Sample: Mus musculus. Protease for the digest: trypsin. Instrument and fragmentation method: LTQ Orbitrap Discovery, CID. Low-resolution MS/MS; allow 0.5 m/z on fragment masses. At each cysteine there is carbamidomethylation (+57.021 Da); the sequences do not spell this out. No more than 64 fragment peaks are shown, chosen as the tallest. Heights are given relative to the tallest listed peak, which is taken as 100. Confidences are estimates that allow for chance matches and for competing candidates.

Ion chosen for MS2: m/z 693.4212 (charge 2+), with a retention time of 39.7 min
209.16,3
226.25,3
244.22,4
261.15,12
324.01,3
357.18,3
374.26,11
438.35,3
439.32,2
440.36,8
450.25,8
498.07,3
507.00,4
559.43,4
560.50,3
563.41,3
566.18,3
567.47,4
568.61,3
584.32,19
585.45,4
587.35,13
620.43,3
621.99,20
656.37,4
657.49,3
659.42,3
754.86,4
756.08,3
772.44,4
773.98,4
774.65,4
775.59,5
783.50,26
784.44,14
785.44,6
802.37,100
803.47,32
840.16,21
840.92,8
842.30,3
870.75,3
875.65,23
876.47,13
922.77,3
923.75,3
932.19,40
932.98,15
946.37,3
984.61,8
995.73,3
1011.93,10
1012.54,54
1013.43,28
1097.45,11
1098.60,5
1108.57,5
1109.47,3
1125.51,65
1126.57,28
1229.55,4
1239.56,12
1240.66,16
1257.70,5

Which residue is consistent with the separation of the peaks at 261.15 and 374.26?
Observed difference: 113.11. Matching residue: leucine or isoleucine (L/I). Residue mass: 113.08.

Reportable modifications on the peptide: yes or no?
Modifications to report: none.

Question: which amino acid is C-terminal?
That is lysine (K).

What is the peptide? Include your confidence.
#1 RLAVFSQPIINK [99%]

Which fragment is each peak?
802.37 is b7; 1125.51 is b10; 1012.54 is b9; 803.47 is b7 iso1; 1013.43 is b9 iso1; 1126.57 is b10 iso1; 584.32 is y5; 587.35 is b5; 1239.56 is b11; 261.15 is y2; 374.26 is y3; 440.36 is b4; 450.25 is b8^2; 984.61 is a9; 1108.57 is b10-17; 656.37 is b6-18; 585.45 is y5 iso1; 357.18 is y3-17; 1109.47 is b10-17 iso1

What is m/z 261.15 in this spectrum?
m/z 261.15 is assigned as y2, that is, the last 2 residues (NK), charge 1+.

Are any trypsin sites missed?
1, C-terminal to R1.